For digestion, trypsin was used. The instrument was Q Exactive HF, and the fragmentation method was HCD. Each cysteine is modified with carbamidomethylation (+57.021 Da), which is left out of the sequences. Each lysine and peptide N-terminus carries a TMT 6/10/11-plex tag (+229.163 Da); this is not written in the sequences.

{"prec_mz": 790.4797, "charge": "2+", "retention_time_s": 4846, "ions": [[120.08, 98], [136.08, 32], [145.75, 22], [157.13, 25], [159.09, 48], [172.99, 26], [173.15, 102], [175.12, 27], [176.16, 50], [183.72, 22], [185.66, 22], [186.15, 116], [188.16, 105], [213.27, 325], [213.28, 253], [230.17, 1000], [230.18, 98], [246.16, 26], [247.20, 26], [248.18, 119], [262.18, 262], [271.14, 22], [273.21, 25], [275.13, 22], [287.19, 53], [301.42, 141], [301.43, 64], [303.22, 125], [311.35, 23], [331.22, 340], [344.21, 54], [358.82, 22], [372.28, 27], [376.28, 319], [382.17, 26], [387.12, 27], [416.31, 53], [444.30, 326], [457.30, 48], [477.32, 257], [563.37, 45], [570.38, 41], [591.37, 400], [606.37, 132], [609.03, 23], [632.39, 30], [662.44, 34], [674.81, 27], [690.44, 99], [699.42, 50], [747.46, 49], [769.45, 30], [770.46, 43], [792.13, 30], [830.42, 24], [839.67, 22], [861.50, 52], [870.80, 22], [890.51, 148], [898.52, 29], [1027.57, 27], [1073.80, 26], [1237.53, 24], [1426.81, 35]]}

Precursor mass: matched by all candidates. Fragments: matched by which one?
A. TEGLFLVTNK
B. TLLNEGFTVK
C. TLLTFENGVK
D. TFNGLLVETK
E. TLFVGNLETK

Answer: E, TLFVGNLETK.

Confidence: 0.99
Fragment matches: 376.28 (y1), 477.32 (y2), 606.37 (y3), 890.51 (y6), 331.22 (b1), 444.30 (b2), 591.37 (b3), 690.44 (b4), 747.46 (b5), 861.50 (b6), 303.22 (a1), 416.31 (a2), 563.37 (a3), 662.44 (a4), 271.14 (int VGN), 120.08 (immonium F), 230.17 (whole tag)